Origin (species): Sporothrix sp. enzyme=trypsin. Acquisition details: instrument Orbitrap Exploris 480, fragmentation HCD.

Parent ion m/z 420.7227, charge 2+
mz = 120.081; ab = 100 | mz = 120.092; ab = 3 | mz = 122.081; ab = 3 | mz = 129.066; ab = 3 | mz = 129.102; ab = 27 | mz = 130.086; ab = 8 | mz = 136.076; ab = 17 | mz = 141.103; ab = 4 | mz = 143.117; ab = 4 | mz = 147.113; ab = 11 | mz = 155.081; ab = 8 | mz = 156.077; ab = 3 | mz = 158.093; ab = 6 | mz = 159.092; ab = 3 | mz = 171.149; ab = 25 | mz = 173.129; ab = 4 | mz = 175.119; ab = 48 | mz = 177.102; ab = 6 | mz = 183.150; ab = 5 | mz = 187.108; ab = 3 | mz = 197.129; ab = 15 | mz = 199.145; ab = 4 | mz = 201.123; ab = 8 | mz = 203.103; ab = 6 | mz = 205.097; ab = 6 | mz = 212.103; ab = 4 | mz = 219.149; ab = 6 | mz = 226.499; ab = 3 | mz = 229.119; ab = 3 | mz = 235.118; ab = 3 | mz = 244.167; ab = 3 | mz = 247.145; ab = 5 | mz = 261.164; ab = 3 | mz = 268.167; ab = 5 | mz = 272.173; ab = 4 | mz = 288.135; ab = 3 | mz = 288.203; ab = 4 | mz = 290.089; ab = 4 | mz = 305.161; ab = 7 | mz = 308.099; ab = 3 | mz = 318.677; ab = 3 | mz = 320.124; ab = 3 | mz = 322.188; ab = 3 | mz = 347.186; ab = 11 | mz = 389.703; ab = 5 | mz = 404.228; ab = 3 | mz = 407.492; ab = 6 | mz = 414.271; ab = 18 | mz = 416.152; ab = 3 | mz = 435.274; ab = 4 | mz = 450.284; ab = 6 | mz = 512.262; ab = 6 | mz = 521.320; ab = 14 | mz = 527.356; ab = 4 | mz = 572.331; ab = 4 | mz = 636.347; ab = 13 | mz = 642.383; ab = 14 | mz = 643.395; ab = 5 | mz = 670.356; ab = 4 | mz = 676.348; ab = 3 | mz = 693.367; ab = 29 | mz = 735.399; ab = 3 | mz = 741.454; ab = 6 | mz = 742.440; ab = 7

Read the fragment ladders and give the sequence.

The precursor sits at m/z 420.7227 with charge 2+, so the neutral mass is 839.431 Da.

The y series goes from the C-terminus, and its starting value is water plus a proton (19.018):
y1 175.119: +156.101 = R
y3 450.284: +275.165 = a gap, perhaps F + K
y4 521.320: +71.036 = A
y5 636.347: +115.027 = D
y6 693.367: +57.020 = G
Going from the last y ion to the whole peptide (MH+): 147.07 = F

The b series is read from the N-terminus and starts from a proton (1.007):
b2 205.097: +204.090 = a gap, perhaps F + G
b3 320.124: +115.027 = D

What the steps support is FGDA[275.165]R; they leave the rest open.

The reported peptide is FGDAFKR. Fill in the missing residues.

275.165: FK, 275.163 by calculation
Whole peptide: calculated 839.429 Da, measured 839.431.

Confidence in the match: strong, 95%
Fragment annotation: 120.081 Imm-F; 158.093 y1-NH3; 175.119 y1; 177.102 a2; 205.097 b2; 261.164 y4^2+; 318.677 y5^2+; 320.124 b3; 347.186 y6^2+; 450.284 y3; 521.320 y4; 636.347 y5; 676.348 y6-NH3; 693.367 y6